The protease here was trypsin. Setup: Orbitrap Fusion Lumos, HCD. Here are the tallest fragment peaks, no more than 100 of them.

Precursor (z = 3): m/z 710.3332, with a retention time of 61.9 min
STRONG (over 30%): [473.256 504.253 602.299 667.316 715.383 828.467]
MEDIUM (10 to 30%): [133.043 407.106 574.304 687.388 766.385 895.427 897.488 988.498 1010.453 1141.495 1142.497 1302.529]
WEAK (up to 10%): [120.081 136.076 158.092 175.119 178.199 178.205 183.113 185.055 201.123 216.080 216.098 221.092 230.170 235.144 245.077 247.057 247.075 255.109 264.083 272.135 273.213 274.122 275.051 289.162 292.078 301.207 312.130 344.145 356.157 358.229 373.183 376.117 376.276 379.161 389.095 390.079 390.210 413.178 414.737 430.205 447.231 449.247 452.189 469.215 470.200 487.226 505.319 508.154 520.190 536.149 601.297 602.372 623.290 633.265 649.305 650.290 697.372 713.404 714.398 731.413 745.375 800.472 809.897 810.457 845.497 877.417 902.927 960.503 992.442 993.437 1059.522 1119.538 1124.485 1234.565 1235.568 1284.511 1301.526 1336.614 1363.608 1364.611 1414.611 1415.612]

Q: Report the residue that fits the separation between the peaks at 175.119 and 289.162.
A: The residue mass of asparagine (N) is 114.043, which matches the gap of 114.043.

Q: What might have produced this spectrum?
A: {"(tmt)-AGDEIIC(cam)MDEVYGGTNR": "99%"}

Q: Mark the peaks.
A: 133.043 [immonium C(cam)], 136.076 [immonium Y], 158.092 [y(1)-NH3+], 175.119 [y(1)+], 216.098 [TN internal], 221.092 [YG internal], 230.170 [whole tag], 245.077 [DE internal], 247.075 [MD internal], 264.083 [C(cam)M-CO internal], 272.135 [y(2)-NH3+], 273.213 [a(1)+], 274.122 [IC(cam) internal], 289.162 [y(2)+], 292.078 [C(cam)M internal], 301.207 [b(1)+], 344.145 [DEV internal], 358.229 [b(2)+], 373.183 [y(3)-NH3+], 376.117 [MDE internal], 379.161 [YGGT internal], 390.210 [y(3)+], 407.106 [C(cam)MD internal], 430.205 [y(4)-NH3+], 447.231 [y(4)+], 473.256 [b(3)+], 487.226 [y(5)-NH3+], 504.253 [y(5)+], 520.190 [IC(cam)MD internal], 536.149 [C(cam)MDE internal], 574.304 [a(4)+], 602.299 [b(4)+], 649.305 [y(6)-H2O+], 650.290 [y(6)-NH3+], 667.316 [y(6)+], 687.388 [a(5)+], 697.372 [b(5)-H2O+], 715.383 [b(5)+], 766.385 [y(7)+], 800.472 [a(6)+], 810.457 [b(6)-H2O+], 828.467 [b(6)+], 877.417 [y(8)-H2O+], 895.427 [y(8)+], 960.503 [a(7)+], 988.498 [b(7)+], 992.442 [y(9)-H2O+], 993.437 [y(9)-NH3+], 1010.453 [y(9)+], 1119.538 [b(8)+], 1141.495 [y(10)+], 1142.497 [y(10)+ isotope], 1234.565 [b(9)+], 1235.568 [b(9)+ isotope], 1301.526 [y(11)+], 1302.529 [y(11)+ isotope], 1363.608 [b(10)+], 1364.611 [b(10)+ isotope], 1414.611 [y(12)+], 1415.612 [y(12)+ isotope]

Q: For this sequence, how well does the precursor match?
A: The m/z calculates to 710.3329, so the error is +0.5 ppm.

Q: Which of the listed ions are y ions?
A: y1, y2, y3, y4, y5, y6, y7, y8, y9, y10, y11 and y12.